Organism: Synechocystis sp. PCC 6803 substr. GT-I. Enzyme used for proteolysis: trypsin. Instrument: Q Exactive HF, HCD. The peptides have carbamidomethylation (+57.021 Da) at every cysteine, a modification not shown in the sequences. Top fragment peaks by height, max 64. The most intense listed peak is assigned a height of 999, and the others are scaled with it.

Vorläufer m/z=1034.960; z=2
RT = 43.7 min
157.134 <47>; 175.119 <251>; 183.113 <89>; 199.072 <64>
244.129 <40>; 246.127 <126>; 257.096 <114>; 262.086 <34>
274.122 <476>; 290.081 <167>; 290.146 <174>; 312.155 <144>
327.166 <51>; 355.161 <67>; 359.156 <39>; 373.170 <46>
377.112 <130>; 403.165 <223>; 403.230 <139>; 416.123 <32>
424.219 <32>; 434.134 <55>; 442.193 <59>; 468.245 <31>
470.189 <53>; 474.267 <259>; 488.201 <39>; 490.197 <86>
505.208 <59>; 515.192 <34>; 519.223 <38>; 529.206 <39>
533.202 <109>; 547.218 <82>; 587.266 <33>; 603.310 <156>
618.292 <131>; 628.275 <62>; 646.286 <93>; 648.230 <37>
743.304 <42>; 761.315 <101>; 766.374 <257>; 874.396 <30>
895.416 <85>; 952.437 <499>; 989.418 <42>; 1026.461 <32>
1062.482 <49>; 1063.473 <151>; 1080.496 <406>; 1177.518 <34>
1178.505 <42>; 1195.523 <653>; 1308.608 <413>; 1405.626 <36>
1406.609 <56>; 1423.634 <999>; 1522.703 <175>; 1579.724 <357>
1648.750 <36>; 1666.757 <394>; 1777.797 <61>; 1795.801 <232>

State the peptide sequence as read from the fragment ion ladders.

A neutral mass of 2067.905 Da follows from the precursor at m/z 1034.960 with charge 2+.

y fragments, read from the C-terminus, starting with one water and one proton (19.018):
y1 175.119: +156.101 = R
y2 290.146: +115.027 = D
y3 403.230: +113.084 = L/I
y4 474.267: +71.037 = A
y5 603.310: +129.043 = E
y6 766.374: +163.064 = Y
y7 895.416: +129.042 = E
y8 952.437: +57.021 = G
y9 1080.496: +128.059 = Q
y10 1195.523: +115.027 = D
y11 1308.608: +113.085 = L/I
y12 1423.634: +115.026 = D
y13 1522.703: +99.069 = V
y14 1579.724: +57.021 = G
y15 1666.757: +87.033 = S
y16 1795.801: +129.044 = E
From: last y ion; to: whole peptide (MH+); difference: 273.11 = a gap, perhaps C(+57.02) + L/I, or S + W

Reading the b ions from the N-terminus, with a proton (1.007) as the start:
b2 274.122: +273.115 = a gap, perhaps C(+57.02) + L/I, or S + W
b3 403.165: +129.043 = E
b4 490.197: +87.032 = S
b5 547.218: +57.021 = G
b6 646.286: +99.068 = V
b7 761.315: +115.029 = D
b8 874.396: +113.081 = L/I
b9 989.418: +115.022 = D

That gives {273.115}ESGVDLDQGEYEALDR; these steps do not settle the rest. Any L could be I.

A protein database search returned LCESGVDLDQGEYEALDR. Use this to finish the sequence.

273.115: LC[Carbamidomethyl], 273.115 by calculation
Its calculated mass is 2067.906 Da, and the precursor gives 2067.905.

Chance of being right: 0.99
Fragment ions: y1 175.119; internal-SGV 244.129; a2 246.127; internal-CE-CO 262.086; b2 274.122; internal-CE 290.081; y2 290.146; internal-SGVD 359.156; internal-ESGV 373.170; internal-CES 377.112; b3 403.165; y3 403.230; internal-CESG 434.134; y4 474.267; b4 490.197; a5 519.223; b5-H2O 529.206; b5 547.218; y5 603.310; a6 618.292; b6-H2O 628.275; b6 646.286; b7-H2O 743.304; b7 761.315; y6 766.374; b8 874.396; y7 895.416; y8 952.437; b9 989.418; y9-H2O 1062.482; y9-NH3 1063.473; y9 1080.496; y10-H2O 1177.518; y10-NH3 1178.505; y10 1195.523; y11 1308.608; y12-H2O 1405.626; y12-NH3 1406.609; y12 1423.634; y13 1522.703; y14 1579.724; y15-H2O 1648.750; y15 1666.757; y16-H2O 1777.797; y16 1795.801